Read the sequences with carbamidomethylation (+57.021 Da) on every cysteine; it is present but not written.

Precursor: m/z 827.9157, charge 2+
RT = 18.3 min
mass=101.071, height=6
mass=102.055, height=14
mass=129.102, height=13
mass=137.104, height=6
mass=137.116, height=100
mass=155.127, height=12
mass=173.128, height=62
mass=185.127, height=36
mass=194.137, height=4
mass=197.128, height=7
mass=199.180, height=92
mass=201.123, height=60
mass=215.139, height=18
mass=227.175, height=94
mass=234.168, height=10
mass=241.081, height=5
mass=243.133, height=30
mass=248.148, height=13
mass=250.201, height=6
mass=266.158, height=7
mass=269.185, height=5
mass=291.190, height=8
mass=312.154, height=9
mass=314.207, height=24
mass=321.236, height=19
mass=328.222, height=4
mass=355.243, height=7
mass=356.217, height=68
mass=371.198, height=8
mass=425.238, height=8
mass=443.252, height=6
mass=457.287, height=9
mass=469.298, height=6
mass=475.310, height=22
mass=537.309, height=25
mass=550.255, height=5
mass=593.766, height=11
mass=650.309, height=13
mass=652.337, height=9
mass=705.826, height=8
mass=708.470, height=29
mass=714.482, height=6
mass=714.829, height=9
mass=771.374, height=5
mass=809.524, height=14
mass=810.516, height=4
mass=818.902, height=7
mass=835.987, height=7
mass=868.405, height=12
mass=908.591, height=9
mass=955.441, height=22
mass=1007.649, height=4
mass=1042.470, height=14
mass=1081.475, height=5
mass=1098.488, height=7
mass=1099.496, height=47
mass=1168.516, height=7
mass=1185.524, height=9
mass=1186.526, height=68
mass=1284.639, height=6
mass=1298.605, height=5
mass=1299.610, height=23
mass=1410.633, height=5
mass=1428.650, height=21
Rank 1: unknown
Measured neutral mass: 1653.817 Da

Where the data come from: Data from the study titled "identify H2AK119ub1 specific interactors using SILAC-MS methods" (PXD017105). In terms of species, the sample is from Homo sapiens. Sample details: strain: HEK293T; material: nuclear extract pull-down; extract: mononucleosome pull-down, in-gel digest; bait: H2AK119ub1 mononucleosome and unmodified H2A mononucleosome mixed. The protease here was trypsin. Instrument: Q Exactive (fragmentation by HCD).